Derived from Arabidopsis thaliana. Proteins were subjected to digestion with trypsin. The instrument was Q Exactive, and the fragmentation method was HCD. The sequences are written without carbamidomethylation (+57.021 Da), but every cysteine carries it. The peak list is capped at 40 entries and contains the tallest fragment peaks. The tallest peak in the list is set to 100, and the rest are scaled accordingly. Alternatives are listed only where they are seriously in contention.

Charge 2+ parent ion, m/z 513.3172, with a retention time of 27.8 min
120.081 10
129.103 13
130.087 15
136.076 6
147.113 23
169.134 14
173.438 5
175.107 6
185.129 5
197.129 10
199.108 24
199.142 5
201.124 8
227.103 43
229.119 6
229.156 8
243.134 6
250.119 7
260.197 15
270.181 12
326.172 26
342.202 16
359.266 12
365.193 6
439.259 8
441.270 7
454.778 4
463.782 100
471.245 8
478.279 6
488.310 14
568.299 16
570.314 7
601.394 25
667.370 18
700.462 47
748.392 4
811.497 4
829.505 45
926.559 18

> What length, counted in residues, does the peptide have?
Length: 9 residues.

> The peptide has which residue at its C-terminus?
K, that is, lysine.

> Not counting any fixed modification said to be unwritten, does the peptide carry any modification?
No.

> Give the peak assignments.
y1	147.11
y2	260.20
y3	359.27
y4	488.31
y5	601.39
y6	700.46
y7	829.51
y8	926.56
y8 2+	463.78
b2	197.13
b3	326.17
b6	667.37
y1-H2O	129.10
y1-NH3	130.09
y7-H2O	811.50
y8-H2O 2+	454.78
a2	169.13
internal-PE-CO	199.11
internal-EV-CO	201.12
internal-PE	227.10
internal-EV	229.12
internal-IE	243.13
internal-EVI	342.20
internal-PEVI	439.26
internal-VIEV	441.27
internal-EVIE	471.25
internal-PEVIE	568.30

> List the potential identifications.
1) VPEVIEVLK - 99%